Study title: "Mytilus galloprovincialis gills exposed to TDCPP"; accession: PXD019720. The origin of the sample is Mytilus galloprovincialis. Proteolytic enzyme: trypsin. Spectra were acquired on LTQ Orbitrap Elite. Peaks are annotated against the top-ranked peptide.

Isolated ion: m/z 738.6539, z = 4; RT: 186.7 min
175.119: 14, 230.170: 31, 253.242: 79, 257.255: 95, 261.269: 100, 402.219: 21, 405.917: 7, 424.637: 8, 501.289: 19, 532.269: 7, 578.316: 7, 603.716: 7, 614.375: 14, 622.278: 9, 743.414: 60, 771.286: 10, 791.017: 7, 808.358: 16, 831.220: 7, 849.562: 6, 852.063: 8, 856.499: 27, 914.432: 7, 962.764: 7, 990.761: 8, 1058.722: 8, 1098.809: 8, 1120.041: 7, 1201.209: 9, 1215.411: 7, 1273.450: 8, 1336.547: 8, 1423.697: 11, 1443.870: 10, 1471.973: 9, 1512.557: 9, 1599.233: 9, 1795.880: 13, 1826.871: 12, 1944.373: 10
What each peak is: y1+ 175.119, y4+ 622.278, y5+ 808.358, y8+ 1423.697, b2+ 402.219, b3+ 501.289, b4+ 614.375, b5+ 743.414, b6+ 856.499, whole tag 230.170
Assignment: (+229.16)-GDVLELISK(+229.16)DEK(+229.16)EWWTC(+57.02)R
Est. probability: 99%
Modified residues: a TMT 6/10/11-plex tag on the N-terminus, a TMT 6/10/11-plex tag on K9, a TMT 6/10/11-plex tag on K12 and carbamidomethylation on C17; Formula: C124[13C]12H214N29[15N]3O38S; Monoisotopic mass: 2950.5831 Da; Intensity explained: 31%; Bonds covered: 9 of 17; Protein match: Proto-oncogene C-crk (MGAL_10B014423, A0A8B6EKI7); Protein positions: 130-147; Organism: Mytilus galloprovincialis; Neutral mass: 2950.586 Da